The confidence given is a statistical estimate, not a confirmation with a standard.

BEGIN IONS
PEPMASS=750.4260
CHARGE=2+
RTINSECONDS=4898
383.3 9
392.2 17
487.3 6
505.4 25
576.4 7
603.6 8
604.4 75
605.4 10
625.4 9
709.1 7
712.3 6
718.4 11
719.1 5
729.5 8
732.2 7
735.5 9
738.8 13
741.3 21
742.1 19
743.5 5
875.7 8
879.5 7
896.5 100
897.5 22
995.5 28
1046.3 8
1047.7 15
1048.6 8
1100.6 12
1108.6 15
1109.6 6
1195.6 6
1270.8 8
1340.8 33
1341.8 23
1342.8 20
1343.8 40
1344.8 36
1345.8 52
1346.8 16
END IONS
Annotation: [(625.4, "y5"), (712.3, "y6"), (896.5, "y8"), (995.5, "y9"), (1108.6, "y10"), (392.2, "b1"), (505.4, "b2"), (604.4, "b3"), (875.7, "b6"), (1100.6, "b8"), (383.3, "y3-NH3"), (879.5, "y8-NH3"), (487.3, "b2-H2O"), (576.4, "a3"), (741.3, "precursor-H2O²⁺"), (605.4, "b3 iso1"), (897.5, "y8 iso1"), (1109.6, "y10 iso1")]
Top candidate: [TMTpro]-SIVPSSPQPQR
P(correct): 99%
Alternatives: none in contention
Modifications: a TMTpro tag on the N-terminus | Chemical formula: C59[13C]7H111N17[15N]2O20 | Precursor error: -3.6 ppm | Cleavages seen: 6 of 10 | Source protein: Stromal interaction molecule 2 (STIM2, Q9P246) | Protein positions: 518-528 | Precursor neutral mass: 1498.837 Da | Residues the ladder does not order: P4-S5, P7-Q8, P9-R11

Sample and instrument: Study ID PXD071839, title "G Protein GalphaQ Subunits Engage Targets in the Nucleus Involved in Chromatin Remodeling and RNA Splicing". In terms of species, the sample is from Homo sapiens. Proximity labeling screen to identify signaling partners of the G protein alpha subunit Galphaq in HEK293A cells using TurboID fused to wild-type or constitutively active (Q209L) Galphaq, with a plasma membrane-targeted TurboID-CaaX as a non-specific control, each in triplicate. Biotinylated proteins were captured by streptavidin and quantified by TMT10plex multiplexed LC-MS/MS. Protease: trypsin. The spectra come from Orbitrap Fusion, and fragmentation was by CID. Fragment masses are of low resolution, good to about 0.5 m/z.